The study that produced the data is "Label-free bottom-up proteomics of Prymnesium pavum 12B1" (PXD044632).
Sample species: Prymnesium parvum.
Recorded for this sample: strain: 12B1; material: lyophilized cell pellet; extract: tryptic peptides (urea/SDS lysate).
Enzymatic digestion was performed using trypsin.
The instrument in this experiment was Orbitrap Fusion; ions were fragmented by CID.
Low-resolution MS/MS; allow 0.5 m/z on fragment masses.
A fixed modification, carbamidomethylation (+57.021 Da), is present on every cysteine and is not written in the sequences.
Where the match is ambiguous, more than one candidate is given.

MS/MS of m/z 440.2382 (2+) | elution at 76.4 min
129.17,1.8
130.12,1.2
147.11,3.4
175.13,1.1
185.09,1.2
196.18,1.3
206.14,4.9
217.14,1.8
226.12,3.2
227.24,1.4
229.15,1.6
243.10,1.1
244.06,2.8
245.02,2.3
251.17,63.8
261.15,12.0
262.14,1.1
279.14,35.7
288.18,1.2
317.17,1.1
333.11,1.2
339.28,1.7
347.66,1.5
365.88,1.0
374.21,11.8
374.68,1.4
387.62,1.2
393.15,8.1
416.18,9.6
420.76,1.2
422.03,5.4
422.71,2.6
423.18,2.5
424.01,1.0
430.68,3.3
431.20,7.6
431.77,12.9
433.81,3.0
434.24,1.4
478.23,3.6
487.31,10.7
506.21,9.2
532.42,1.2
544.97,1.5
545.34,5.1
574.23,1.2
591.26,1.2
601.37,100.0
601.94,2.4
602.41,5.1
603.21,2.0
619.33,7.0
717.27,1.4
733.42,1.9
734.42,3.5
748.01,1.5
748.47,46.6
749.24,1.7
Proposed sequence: MFNLLNK
Confidence: 0.99
Modifications: none
Formula: C40H66N10O10S
Cleavages seen: 6 of 6
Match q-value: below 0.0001
Precursor neutral mass: 878.462 Da
Residues whose order the peaks leave open: none
Ions assigned: y5 at 601.37 | a2 at 251.17 | y6 at 748.47 | b2 at 279.14 | y2 or b2-H2O at 261.15 | y3 at 374.21 | y4 at 487.31 | b4 at 506.21 | b3 at 393.15 | precursor-H2O++ at 431.20 | b5 at 619.33 | a4 at 478.23 | y1 at 147.11